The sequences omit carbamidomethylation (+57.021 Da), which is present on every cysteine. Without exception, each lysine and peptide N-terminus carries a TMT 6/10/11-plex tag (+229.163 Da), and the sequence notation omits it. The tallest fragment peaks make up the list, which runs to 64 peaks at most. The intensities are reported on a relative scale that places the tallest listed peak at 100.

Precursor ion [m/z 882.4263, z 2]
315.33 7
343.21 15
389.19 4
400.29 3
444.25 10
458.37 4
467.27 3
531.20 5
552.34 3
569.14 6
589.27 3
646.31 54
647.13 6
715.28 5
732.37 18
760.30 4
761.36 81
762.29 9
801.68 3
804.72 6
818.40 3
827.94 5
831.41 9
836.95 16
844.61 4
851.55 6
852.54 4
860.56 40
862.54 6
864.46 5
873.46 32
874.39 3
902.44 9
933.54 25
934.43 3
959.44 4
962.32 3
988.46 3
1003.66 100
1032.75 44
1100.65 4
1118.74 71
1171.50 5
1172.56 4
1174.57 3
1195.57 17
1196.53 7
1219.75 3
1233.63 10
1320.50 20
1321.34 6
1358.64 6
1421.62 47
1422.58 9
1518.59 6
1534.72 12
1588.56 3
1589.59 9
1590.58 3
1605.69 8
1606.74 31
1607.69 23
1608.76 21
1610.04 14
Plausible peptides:
  LTSDESAVYYCAR, probability 45%
  LTSEDSAVYYCAR, probability 25%
Precursor neutral mass: 1762.838 Da
Annotated peaks, taking the likeliest candidate: 1118.74 = y9, 646.31 = b4, 1421.62 = y12, 1032.75 = b8, 873.46 = prec-H2O 2+, 933.54 = b7, 1320.50 = y11, 732.37 = y5, 1195.57 = b9, 343.21 = b1, 1233.63 = y10, 444.25 = b2, 1422.58 = y12 isotope, 1589.59 = b12, 902.44 = y7, 831.41 = y6, 315.33 = a1, 1196.53 = b9 isotope, 1358.64 = b10, 1518.59 = b11, 862.54 = b6, 569.14 = y4, 647.13 = b4 isotope, 1321.34 = y11 isotope, 715.28 = y5-NH3, 531.20 = b3, 844.61 = b6-H2O, 389.19 = y3-NH3, 1100.65 = y9-H2O, 934.43 = b7 isotope, 552.34 = y4-NH3, 1590.58 = b12 isotope

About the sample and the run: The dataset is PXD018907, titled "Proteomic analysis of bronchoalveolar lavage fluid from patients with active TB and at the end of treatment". The material is from Homo sapiens. Sample conditions: material: bronchoalveolar lavage fluid supernatant; mixed groups: active TB pretreatment and end of treatment in one TMT set; extract: albumin and IgG depleted, C18 StageTip fractionated peptides; fraction: fraction 3. The protease here was trypsin. The mass spectrometer used was Orbitrap Fusion Lumos, with CID as the fragmentation method. The fragment scans are low resolution (about ±0.5 m/z).